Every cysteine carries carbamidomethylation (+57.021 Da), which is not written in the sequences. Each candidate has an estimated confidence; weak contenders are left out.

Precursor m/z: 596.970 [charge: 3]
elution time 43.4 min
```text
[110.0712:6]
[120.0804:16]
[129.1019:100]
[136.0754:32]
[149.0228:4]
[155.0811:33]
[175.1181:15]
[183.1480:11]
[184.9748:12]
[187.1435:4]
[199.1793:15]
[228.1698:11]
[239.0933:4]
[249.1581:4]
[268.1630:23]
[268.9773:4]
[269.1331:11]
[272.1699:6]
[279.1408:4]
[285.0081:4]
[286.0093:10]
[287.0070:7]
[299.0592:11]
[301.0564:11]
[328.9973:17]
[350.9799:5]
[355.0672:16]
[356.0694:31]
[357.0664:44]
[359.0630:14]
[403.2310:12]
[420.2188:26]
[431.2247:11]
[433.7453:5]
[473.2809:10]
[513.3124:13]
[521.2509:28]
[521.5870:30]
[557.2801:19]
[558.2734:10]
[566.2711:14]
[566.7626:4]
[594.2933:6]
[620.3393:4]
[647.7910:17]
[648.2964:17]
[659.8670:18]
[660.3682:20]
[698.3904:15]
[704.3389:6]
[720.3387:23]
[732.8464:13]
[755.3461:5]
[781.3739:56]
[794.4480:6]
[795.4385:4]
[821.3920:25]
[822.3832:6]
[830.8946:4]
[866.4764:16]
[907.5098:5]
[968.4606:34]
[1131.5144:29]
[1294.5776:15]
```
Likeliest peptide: KVPGLYYFTYHASSR
How sure: high, 99%
Modified residues: none | Share of listed intensity explained: 48% | Source protein: Complement C1q subcomponent subunit B (C1QB, P02746) | Location: 163-177 | Protein's organism: Homo sapiens | Residues the ladder does not order: A12-S14
Fragment matches: imm(H) = 110.07, imm(F) = 120.08, imm(Y) = 136.08, y1 = 175.12, b2 = 228.17, int. PGL = 268.16, y5 2+ = 279.14, y4 = 420.22, int. PGLY = 431.22, y13 3+ = 521.25, y13 3+ isotope = 521.59, y5 = 557.28, y9 2+ = 566.27, int. PGLYY = 594.29, y10 2+ = 647.79, y10 2+ isotope = 648.30, y11 2+ = 704.34, y6 = 720.34, y12 2+ = 732.85, y13 2+ = 781.37, y7 = 821.39, y14-NH3 2+ = 822.38, y14 2+ = 830.89, y8 = 968.46, y9 = 1131.51, y10 = 1294.58

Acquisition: The sample analysed here came from Homo sapiens. These are HCD spectra.